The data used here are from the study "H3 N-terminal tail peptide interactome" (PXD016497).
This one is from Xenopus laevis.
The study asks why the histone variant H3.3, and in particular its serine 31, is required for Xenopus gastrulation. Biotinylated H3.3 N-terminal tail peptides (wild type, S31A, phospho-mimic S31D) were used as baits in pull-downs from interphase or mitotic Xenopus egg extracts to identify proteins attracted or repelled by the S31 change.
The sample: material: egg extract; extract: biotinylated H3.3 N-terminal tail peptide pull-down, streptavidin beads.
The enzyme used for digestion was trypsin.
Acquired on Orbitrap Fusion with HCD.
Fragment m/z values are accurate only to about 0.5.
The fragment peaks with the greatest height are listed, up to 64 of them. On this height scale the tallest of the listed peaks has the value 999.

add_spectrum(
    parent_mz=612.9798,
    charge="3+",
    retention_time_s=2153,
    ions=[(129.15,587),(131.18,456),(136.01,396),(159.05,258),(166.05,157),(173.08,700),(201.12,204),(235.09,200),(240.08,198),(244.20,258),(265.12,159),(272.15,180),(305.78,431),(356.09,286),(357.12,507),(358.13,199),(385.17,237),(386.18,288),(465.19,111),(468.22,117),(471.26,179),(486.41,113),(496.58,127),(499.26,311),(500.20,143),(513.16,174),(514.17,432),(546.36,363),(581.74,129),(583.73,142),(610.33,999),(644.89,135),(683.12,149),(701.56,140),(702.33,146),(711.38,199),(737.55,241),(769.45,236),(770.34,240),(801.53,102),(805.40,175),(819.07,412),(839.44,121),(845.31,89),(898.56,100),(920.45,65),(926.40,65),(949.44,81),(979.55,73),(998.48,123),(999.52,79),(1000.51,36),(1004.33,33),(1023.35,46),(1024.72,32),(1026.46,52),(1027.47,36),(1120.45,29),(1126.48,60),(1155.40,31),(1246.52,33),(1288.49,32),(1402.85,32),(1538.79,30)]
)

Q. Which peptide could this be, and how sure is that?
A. SLPHDDFADKTPQLPR [very high, 99%]

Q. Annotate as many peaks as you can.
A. 173.08: a2; 201.12: b2; 272.15: y2; 305.78: y5++; 356.09: y6++; 385.17: y3; 468.22: y12+++; 513.16: y9++ or y4; 514.17: y13+++; 546.36: y14+++; 610.33: y5; 702.33: y12++; 711.38: y6; 770.34: y13++; 819.07: y14++; 839.44: y7; 998.48: b9; 999.52: b9 M+1; 1126.48: b10; 1402.85: y12

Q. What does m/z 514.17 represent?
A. For m/z 514.17, the assignment is y13+++: the last 13 residues (HDDFADKTPQLPR), charge 3+.

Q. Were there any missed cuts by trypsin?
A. 1 found, after K10.

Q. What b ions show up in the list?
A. b2, b9 and b10.